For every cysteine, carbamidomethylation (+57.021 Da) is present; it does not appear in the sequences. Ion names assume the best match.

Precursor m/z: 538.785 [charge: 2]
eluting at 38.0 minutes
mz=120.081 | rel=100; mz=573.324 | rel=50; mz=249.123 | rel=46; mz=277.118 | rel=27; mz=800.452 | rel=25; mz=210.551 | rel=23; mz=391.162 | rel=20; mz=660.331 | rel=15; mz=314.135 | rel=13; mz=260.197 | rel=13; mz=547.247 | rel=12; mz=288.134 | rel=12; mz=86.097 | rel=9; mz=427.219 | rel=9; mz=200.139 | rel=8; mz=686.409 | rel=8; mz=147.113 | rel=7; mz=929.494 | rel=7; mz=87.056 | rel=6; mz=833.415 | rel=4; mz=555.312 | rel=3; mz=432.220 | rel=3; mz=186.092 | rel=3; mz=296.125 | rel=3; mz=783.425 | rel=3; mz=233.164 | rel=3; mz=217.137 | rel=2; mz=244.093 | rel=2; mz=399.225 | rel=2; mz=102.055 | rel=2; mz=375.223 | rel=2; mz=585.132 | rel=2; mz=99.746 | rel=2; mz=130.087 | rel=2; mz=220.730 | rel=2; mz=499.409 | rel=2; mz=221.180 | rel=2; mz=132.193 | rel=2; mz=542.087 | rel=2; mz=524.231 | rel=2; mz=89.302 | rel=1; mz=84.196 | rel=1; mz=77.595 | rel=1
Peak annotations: {"y1": 147.113, "y2": 260.197, "y3": 375.223, "y5": 573.324, "y6": 686.409, "y7": 800.452, "y8": 929.494, "b2": 277.118, "b3": 391.162, "y1-NH3": 130.087, "y5-H2O": 555.312, "y7-NH3": 783.425, "a2": 249.123, "int. EN": 244.093, "int. PTD-H2O": 296.125, "int. PTD": 314.135, "int. LPTD": 427.219, "Imm-L/I": 86.097, "Imm-N": 87.056, "Imm-E": 102.055, "Imm-F": 120.081}
Candidate: FENLPTDLK [0.99]
Formula: C49H77N11O16
Calculated monoisotopic mass: 1075.5550 Da
Matched intensity: 77%
Backbone bonds with an ion: 7 of 8
Order not fixed by the main ion series: P5-T6

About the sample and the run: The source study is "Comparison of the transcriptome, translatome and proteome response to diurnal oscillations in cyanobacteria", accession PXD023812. Biological source: Synechocystis sp. PCC 6803 substr. GT-I. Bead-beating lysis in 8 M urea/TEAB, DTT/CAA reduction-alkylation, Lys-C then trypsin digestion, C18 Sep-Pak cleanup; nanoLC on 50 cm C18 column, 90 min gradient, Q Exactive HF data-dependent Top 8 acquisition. Conditions of this sample: strain: PCC 6803 substrain GT-I; material: cells; medium: BG-11; setting: turbidostat photobioreactor, artificial day-night light regime, 7% CO2. Peptides were produced with trypsin as the protease. Fragment spectra were generated by HCD and measured on Q Exactive HF.